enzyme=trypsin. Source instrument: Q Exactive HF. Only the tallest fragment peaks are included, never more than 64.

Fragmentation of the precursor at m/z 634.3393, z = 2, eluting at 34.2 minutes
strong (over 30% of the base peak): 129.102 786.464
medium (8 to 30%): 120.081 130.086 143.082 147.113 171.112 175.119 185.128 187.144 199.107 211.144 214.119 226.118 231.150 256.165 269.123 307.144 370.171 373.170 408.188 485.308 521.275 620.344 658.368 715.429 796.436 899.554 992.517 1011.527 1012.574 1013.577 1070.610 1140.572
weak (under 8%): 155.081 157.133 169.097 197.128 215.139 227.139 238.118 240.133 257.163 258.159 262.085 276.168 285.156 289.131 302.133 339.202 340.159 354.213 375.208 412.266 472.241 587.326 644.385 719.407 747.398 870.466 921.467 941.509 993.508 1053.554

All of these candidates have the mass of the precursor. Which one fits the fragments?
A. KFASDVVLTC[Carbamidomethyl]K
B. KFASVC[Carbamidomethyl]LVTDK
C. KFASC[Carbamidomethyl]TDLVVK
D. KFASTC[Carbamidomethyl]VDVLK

Candidate A.

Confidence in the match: almost certain
Peak annotations:
mz,ion
147.113,y1
307.144,y2
408.188,y3
521.275,y4
620.344,y5
719.407,y6
921.467,y8
992.517,y9
276.168,b2
747.398,b7
129.102,y1-18
130.086,y1-17
289.131,y2-18
258.159,b2-18
302.133,SDV internal
373.170,ASDV internal
120.081,Imm-F
Looks chimeric with: TPGNIAAIRPMK/2 at m/z 634.86, with b2 199.107, b4 370.171, y3 375.208, y6 715.429, y7 786.464, y10 1070.610